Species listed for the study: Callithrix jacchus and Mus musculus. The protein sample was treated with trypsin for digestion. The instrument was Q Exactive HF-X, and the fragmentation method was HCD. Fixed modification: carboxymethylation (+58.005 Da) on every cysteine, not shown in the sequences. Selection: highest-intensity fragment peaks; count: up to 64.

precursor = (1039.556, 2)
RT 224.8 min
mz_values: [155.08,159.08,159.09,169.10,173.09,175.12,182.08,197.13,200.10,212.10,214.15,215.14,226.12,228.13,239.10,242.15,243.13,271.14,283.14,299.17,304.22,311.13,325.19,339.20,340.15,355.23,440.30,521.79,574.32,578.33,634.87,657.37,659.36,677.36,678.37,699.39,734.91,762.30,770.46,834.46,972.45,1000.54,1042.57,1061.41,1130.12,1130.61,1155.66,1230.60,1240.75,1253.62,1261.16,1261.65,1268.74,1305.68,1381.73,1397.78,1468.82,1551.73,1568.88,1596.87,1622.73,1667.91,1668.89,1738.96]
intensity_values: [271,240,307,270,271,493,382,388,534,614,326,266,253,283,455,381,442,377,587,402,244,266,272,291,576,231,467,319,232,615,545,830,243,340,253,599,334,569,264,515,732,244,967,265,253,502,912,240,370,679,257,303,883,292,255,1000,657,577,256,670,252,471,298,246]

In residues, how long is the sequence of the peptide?
20 residues.

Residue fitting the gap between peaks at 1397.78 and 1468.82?
The gap comes to 71.04. The residue that fits is alanine (A), residue mass 71.04.

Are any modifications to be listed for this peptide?
No, nothing to report.

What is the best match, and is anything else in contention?
GIIRPGTAFELLEAQAATGY
Probability correct: 99%

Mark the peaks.
1397.78 b13; 1042.57 b10; 1155.66 b11; 1268.74 b12; 1596.87 b15; 1468.82 b14; 578.33 b11++; 699.39 b13++; 340.15 y3; 634.87 b12++; 834.46 b16++; 1667.91 b16; 440.30 b4; 239.10 y2; 182.08 y1; 271.14 internal-AQA; 1240.75 a12; 734.91 b14++; 521.79 b10++; 1568.88 a15; 1738.96 b17